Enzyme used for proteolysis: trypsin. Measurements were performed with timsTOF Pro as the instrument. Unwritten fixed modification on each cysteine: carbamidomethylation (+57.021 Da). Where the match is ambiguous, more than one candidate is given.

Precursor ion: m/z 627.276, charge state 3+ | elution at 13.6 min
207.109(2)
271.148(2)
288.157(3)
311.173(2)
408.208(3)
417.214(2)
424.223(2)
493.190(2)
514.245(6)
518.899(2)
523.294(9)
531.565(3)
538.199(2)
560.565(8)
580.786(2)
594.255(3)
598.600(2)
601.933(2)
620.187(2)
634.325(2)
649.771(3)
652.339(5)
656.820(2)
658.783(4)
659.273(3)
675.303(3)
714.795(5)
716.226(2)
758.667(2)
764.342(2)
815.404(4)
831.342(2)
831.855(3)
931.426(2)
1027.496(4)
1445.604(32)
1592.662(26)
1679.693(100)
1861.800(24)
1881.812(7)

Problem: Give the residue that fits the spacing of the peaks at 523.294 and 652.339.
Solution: A residue mass of 129.043, that of glutamate (E), matches the observed gap of 129.045.

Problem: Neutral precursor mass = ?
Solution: Computed: 1878.806 Da. Method: (m/z − 1.00728) × 3.

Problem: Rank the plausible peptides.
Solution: SLSFEECPDYEGYRK
Confidence in the match: 99%

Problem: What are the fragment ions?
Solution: [(288.157, "b3"), (408.208, "y6(2+)"), (417.214, "b4-18"), (493.190, "int. SFEE"), (514.245, "y8(2+)"), (523.294, "y4"), (594.255, "y9(2+)"), (634.325, "y5-18"), (649.771, "y10-18(2+)"), (652.339, "y5"), (658.783, "y10(2+)"), (675.303, "b6-18"), (714.795, "y11-17(2+)"), (815.404, "y6"), (831.342, "y13-18(2+)"), (831.855, "y13-17(2+)"), (1027.496, "y8"), (1445.604, "y11"), (1592.662, "y12"), (1679.693, "y13")]